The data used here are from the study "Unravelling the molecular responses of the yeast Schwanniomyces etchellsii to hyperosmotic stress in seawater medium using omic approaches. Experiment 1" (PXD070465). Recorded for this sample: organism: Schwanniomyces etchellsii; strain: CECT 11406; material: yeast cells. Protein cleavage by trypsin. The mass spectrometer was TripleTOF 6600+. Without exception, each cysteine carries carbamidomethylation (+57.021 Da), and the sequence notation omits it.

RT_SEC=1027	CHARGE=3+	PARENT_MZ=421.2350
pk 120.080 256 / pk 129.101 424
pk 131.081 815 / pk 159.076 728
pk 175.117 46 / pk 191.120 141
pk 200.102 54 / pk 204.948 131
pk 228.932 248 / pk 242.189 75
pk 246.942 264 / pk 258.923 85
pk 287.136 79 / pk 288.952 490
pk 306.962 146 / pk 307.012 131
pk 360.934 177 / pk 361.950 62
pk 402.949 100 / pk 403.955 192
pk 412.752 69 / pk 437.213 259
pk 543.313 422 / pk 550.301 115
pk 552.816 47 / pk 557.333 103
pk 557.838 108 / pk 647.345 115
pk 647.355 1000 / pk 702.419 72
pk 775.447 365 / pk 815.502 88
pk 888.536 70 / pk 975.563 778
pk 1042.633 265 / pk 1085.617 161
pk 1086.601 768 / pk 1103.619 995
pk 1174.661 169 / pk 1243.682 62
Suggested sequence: SAQSLKPLFDR [0.99]
Elemental formula: C56H92N16O17
Precursor error: +0.4 ppm
Order not fixed by the main ion series: F9-D10
Explained peaks: 175.12 y1, 437.21 y3, 550.30 y4, 647.36 y5, 775.45 y6, 888.54 y7, 975.56 y8, 1103.62 y9, 1174.66 y10, 159.08 b2, 287.14 b3, 1085.62 y9-H2O, 1086.60 y9-NH3, 543.31 y9-H2O++, 131.08 a2, 200.10 AQ internal, 242.19 LK internal, 120.08 immonium F